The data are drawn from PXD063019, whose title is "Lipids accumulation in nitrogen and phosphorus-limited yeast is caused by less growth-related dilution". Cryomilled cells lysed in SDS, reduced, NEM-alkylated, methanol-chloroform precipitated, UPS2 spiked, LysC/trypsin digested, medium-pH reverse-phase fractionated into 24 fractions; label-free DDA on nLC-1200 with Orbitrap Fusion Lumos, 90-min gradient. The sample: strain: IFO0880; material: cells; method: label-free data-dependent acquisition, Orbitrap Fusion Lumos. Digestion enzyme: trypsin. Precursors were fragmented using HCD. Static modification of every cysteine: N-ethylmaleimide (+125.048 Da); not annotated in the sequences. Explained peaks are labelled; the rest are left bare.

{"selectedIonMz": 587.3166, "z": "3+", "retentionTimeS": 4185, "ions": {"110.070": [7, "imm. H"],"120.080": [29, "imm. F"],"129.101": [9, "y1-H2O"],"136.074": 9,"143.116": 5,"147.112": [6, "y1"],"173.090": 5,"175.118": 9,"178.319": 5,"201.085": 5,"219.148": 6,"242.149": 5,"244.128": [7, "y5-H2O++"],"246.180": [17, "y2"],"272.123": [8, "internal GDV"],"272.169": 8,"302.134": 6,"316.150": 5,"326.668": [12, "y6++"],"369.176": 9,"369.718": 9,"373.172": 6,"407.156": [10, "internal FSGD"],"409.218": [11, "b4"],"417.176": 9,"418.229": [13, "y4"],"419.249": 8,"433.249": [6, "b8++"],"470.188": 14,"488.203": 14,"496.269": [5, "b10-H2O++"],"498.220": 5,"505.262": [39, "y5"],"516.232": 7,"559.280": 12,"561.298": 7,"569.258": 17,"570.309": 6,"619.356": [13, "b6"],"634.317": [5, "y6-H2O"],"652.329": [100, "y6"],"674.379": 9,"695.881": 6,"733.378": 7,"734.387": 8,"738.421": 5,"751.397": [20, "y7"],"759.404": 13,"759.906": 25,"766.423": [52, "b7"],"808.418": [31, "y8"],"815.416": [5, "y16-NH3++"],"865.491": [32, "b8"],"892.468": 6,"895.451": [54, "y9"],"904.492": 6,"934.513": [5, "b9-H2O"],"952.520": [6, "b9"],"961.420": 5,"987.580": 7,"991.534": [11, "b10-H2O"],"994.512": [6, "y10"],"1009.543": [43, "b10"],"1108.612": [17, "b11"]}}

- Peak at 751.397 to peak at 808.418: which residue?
  The residue mass of glycine (G) is 57.021, which matches the gap of 57.021.

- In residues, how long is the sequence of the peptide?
  17 residues in total.

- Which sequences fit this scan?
    LSAHPIFVSGVFSGDVK 0.99

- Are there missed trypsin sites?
  None.

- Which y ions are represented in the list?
  y1, y2, y4, y5, y6, y7, y8, y9 and y10.

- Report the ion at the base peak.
  The peak at m/z 652.329 is the ion y6, which here means the last 6 residues (FSGDVK), charge 1+.

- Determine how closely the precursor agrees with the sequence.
  A theoretical m/z of 587.3174 puts the error at -1.4 ppm.